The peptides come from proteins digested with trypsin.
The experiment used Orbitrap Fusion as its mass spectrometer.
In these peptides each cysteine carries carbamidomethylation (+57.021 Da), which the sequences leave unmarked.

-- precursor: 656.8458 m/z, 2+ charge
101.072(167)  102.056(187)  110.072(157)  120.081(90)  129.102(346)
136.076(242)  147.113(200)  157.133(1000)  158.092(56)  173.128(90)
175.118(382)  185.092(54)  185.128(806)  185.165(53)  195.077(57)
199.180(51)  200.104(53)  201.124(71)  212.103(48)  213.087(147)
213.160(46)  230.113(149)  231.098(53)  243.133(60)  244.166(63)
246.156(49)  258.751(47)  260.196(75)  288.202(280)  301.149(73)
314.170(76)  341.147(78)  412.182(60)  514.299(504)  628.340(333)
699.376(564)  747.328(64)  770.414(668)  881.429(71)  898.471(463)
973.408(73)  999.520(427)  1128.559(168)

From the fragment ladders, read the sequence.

The precursor has m/z 656.8458 and charge 2+, which gives a neutral mass of 1311.677 Da.

y ladder from the C-terminus, baseline water + proton = 19.018:
y1 175.118: +156.100 = R
y2 288.202: +113.084 = L/I
y4 514.299: +226.097 = tentatively E + P, order unknown
y5 628.340: +114.041 = N
y6 699.376: +71.036 = A
y7 770.414: +71.038 = A
y8 898.471: +128.057 = Q
y9 999.520: +101.049 = T
y10 1128.559: +129.039 = E
End of the y ladder to MH+: 184.13 = tentatively A + L/I, order unknown

Reading from the N-terminal end, the b series starts at a proton (1.007):
b2 185.128: +184.121 = tentatively A + L/I, order unknown
b3 314.170: +129.042 = E

Together the steps give <184.121>ETQAAN<226.097>LR, with each open stretch written as its mass. Read L as L or I.

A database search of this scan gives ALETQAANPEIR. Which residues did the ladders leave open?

AL accounts for the 184.121 gap (calc. 184.121).
PE accounts for the 226.097 gap (calc. 226.095).
Peptide mass: 1311.678 Da (calculated).

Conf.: 99%
Labelled peaks: 101.072 (Q immonium), 102.056 (E immonium), 157.133 (a2), 158.092 (y1-17), 175.118 (y1), 185.128 (b2), 200.104 (internal QA), 212.103 (internal NP), 213.087 (internal ET-18), 230.113 (internal TQ), 231.098 (internal ET), 243.133 (internal LE), 288.202 (y2), 301.149 (internal TQA), 314.170 (b3), 341.147 (internal NPE), 412.182 (internal ANPE), 514.299 (y4), 628.340 (y5), 699.376 (y6), 770.414 (y7), 898.471 (y8), 999.520 (y9), 1128.559 (y10)